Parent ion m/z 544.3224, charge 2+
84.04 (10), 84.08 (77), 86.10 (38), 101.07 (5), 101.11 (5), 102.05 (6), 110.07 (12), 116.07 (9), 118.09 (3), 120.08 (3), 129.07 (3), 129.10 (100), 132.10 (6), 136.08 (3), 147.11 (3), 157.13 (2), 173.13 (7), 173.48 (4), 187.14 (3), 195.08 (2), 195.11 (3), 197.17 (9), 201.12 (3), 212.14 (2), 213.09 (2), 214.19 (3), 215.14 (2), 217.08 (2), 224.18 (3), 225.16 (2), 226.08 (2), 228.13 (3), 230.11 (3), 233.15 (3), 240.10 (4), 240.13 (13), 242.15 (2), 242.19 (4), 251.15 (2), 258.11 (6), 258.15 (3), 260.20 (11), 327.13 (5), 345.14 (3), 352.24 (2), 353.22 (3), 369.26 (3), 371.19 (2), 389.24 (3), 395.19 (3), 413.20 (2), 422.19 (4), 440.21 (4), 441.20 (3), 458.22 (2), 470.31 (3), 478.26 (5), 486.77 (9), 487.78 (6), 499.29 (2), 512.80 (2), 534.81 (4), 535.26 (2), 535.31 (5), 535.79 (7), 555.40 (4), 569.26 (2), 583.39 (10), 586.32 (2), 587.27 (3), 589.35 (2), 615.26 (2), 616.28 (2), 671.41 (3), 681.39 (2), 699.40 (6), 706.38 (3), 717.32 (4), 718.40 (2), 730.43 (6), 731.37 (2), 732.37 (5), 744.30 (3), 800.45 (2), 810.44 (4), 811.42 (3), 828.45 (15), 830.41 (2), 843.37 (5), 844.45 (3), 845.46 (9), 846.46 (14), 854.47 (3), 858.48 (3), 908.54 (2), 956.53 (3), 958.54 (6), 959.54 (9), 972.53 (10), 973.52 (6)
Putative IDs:
* KIQESIEKL 99%
Mods: none
Monoisotopic mass: 1086.6285 Da
Precursor mass error: +1.6 ppm
Bond coverage: 8 of 8
Protein match: Apolipoprotein L3 (APOL3, O95236)
Neutral mass: 1086.630 Da
Residues whose order the peaks leave open: none
Ion assignments: 84.04 -> imm(E-H2O) | 84.08 -> imm(K-NH3) | 86.10 -> imm(L/I) | 101.07 -> imm(Q) | 101.11 -> a1 | 102.05 -> imm(E) | 132.10 -> y1 | 214.19 -> a2 | 224.18 -> b2-H2O | 225.16 -> b2-NH3 | 242.19 -> b2 | 260.20 -> y2 | 327.13 -> internal QES-H2O | 345.14 -> internal QES | 352.24 -> b3-H2O | 353.22 -> b3-NH3 | 371.19 -> internal IQE | 389.24 -> y3 | 458.22 -> internal IQES | 499.29 -> b4 | 535.31 -> prec-H2O++ | 586.32 -> b5 | 589.35 -> y5 | 671.41 -> a6 | 681.39 -> b6-H2O | 699.40 -> b6 | 718.40 -> y6 | 800.45 -> a7 | 810.44 -> b7-H2O | 811.42 -> b7-NH3 | 828.45 -> b7 | 846.46 -> y7 | 956.53 -> b8 | 959.54 -> y8

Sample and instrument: The sample was sourced from Homo sapiens. Recorded for this sample: run type: fraction series; strain: SK-N-MC expressing HLA-A*02:01; material: cells; health: Ewing sarcoma; treatment: interferon gamma; dose: 100 IU/mL; time: 24 h; extract: HLA class I peptides (bb7.2 immunoprecipitation); fraction: 7. Keep in mind that nobody digested this sample with a protease before measuring it. Setup: Orbitrap Fusion, HCD.